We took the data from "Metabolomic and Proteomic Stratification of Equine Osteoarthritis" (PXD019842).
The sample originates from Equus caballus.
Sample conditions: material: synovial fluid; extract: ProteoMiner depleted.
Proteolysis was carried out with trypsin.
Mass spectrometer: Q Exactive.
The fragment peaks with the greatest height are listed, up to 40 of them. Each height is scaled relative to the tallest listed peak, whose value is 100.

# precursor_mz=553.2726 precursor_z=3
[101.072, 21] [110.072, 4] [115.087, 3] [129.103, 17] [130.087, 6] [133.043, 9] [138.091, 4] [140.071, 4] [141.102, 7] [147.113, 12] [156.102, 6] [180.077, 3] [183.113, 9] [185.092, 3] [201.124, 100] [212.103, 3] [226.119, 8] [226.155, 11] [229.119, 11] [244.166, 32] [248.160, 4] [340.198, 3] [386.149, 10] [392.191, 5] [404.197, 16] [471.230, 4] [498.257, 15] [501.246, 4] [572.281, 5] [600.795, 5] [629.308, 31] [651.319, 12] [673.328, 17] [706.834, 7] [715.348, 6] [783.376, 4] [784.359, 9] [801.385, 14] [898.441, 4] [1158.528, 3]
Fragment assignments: y1 = 147.113; y2 = 244.166; y3 = 404.197; y5 = 629.308; y8^2 = 501.246; y10^2 = 600.795; y11^2 = 651.319; y12^2 = 715.348; b2 = 229.119; y1-H2O = 129.103; y1-NH3 = 130.087; y2-H2O = 226.155; y12-NH3^2 = 706.834; a2 = 201.124; int(PQ) = 226.119; int(PQC(cam)) = 386.149; Q immonium = 101.072; C(cam) immonium = 133.043
Top candidate: DLQTAQRTDPQC(cam)PK, 99%
Modifications: carbamidomethylation on C12
Explained intensity: 70%
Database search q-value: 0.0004
Protein match: Complement C3 (C3, F7BTW7)
Position in protein: 649-662
Precursor neutral mass: 1656.796 Da